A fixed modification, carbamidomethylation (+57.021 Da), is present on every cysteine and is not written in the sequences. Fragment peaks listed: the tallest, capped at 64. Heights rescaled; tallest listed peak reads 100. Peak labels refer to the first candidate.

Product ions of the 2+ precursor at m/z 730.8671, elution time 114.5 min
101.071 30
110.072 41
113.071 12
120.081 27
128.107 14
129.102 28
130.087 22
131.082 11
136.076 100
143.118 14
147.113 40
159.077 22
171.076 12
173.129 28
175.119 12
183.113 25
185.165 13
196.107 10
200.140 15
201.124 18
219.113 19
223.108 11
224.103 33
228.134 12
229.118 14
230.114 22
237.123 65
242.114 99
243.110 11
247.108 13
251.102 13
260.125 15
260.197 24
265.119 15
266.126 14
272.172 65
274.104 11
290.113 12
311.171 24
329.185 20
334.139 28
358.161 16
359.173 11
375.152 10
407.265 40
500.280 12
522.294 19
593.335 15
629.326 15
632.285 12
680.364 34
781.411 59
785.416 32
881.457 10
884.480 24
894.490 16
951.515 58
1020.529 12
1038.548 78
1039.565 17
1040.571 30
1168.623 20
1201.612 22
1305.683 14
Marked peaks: y1+ +K (147.11), y2+ +L (260.20), y3+ +F (407.27), y4+ +D (522.29), y5+ +A (593.34), y6+ +S (680.36), y7+ +T (781.41), y8+ +L (894.49), y9+ +G (951.52), y10+ +S (1038.55), y11+ +Y (1201.61), b2+ +AS (159.08), b3+ +T (260.13), y1-H2O+ (129.10), y1-NH3+ (130.09), y10-H2O+ (1020.53), b3-H2O+ (242.11), a2+ (131.08), internal YS-CO (223.11), internal TY-CO (237.12), internal TY-H2O (247.11), internal YS (251.10), internal TY (265.12), internal SAD (274.10), internal ADF (334.14), internal TSAD (375.15), F immonium (120.08), Y immonium (136.08)
Proposed peptide: ASTYSGLTSADFLK
Confidence: confident
Modifications: none; Chemical formula: C65H101N15O23; Calculated mass: 1459.7195 Da; Cleavages seen: 12 of 13; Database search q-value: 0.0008; Species: Caenorhabditis elegans; Measured neutral mass: 1459.720 Da; Specificity: one end was not made by the enzyme

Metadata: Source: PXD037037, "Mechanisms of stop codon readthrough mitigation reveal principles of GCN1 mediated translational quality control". The study covers Caenorhabditis elegans and Homo sapiens. Proteins were subjected to digestion with trypsin. Which instrument and fragmentation? Q Exactive HF and HCD.